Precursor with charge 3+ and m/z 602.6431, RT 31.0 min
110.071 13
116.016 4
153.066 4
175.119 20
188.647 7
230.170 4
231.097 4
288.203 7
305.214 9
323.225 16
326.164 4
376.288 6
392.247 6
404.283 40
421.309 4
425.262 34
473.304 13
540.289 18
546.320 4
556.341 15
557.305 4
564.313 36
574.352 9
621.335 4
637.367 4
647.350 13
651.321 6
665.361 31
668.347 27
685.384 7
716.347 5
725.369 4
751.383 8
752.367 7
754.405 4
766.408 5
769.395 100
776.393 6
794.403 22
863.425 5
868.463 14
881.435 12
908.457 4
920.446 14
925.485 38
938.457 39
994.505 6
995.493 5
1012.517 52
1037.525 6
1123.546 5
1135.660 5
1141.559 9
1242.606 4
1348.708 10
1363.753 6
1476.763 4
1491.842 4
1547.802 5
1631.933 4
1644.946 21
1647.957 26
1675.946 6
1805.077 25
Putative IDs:
1. (tmtpro)-VC(cam)TESGVTQDHIR: very strong
Modifications: a TMTpro tag on the N-terminus and carbamidomethylation on C2; Mass error: +0.7 ppm; Explained intensity: 74%; Bond coverage: 12 of 12; Species: Rattus norvegicus; Observed mass: 1804.907 Da; Residues whose order the peaks leave open: none
Explained peaks:
- 110.071: imm. H
- 175.119: y1
- 231.097: TE internal
- 288.203: y2
- 305.214: whole tag
- 326.164: y5-NH3^2
- 376.288: a1
- 404.283: b1
- 425.262: y3
- 540.289: y4
- 564.313: b2
- 637.367: a3
- 647.350: b3-H2O
- 651.321: y5-NH3
- 665.361: b3
- 668.347: y5
- 751.383: y6-H2O
- 752.367: y6-NH3
- 766.408: a4
- 769.395: y6
- 776.393: b4-H2O
- 794.403: b4
- 863.425: b5-H2O
- 868.463: y7
- 881.435: b5
- 908.457: y8-NH3
- 920.446: b6-H2O
- 925.485: y8
- 938.457: b6
- 994.505: y9-H2O
- 995.493: y9-NH3
- 1012.517: y9
- 1037.525: b7
- 1123.546: y10-H2O
- 1141.559: y10
- 1242.606: y11

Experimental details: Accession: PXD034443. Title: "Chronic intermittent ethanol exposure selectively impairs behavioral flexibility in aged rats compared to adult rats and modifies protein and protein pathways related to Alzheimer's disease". Species: Rattus norvegicus. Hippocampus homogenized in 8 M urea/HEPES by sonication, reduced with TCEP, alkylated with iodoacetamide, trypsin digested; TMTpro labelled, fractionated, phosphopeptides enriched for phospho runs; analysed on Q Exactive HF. The sample: material: hippocampus; time: aged (70 weeks old at start); tmt mix: ethanol gavage and water gavage rats; fraction: 15. Peptides were produced with trypsin as the protease. Mass spectrometer: Q Exactive HF.